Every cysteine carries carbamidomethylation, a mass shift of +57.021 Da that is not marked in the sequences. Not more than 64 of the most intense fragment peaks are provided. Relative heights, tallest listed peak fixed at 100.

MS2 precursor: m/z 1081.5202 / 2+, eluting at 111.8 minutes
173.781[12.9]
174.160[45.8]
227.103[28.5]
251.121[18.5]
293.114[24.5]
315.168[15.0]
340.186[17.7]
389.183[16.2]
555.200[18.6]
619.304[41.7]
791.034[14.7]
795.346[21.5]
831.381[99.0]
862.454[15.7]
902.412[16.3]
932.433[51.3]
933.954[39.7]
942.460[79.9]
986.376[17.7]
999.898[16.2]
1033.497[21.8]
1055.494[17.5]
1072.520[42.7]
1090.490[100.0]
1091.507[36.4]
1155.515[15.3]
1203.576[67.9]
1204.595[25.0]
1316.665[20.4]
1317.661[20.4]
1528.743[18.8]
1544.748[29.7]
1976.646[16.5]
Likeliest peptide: MFPELNNLLGTTPDGTEQGK (90%)
Elemental formula: C93H148N24O33S
Precursor mass error: -4.8 ppm
Share of listed intensity explained: 67%
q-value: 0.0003
Interpreted peaks:
173.781[12.9] (unassigned)
174.160[45.8] (unassigned)
227.103[28.5] (internal PE)
251.121[18.5] (a2)
293.114[24.5] (unassigned)
315.168[15.0] (y3-NH3)
340.186[17.7] (internal PEL)
389.183[16.2] (unassigned)
555.200[18.6] (unassigned)
619.304[41.7] (y6)
791.034[14.7] (unassigned)
795.346[21.5] (unassigned)
831.381[99.0] (y8)
862.454[15.7] (unassigned)
902.412[16.3] (unassigned)
932.433[51.3] (y9)
933.954[39.7] (y18-NH3++)
942.460[79.9] (y18++)
986.376[17.7] (unassigned)
999.898[16.2] (unassigned)
1033.497[21.8] (y10)
1055.494[17.5] (unassigned)
1072.520[42.7] (parent-H2O++)
1090.490[100.0] (y11)
1091.507[36.4] (unassigned)
1155.515[15.3] (unassigned)
1203.576[67.9] (y12)
1204.595[25.0] (unassigned)
1316.665[20.4] (y13)
1317.661[20.4] (y13 13C)
1528.743[18.8] (unassigned)
1544.748[29.7] (y15)
1976.646[16.5] (unassigned)

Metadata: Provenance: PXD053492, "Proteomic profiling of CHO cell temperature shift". organism=Cricetulus griseus. The sample: strain: CHO-K1 (monoclonal antibody producing); material: cells; medium: SFM-II; treatment: temperature shift to 31 °C. Protease used: trypsin. Mass spectrometer: Orbitrap Eclipse. Fragmentation method: HCD.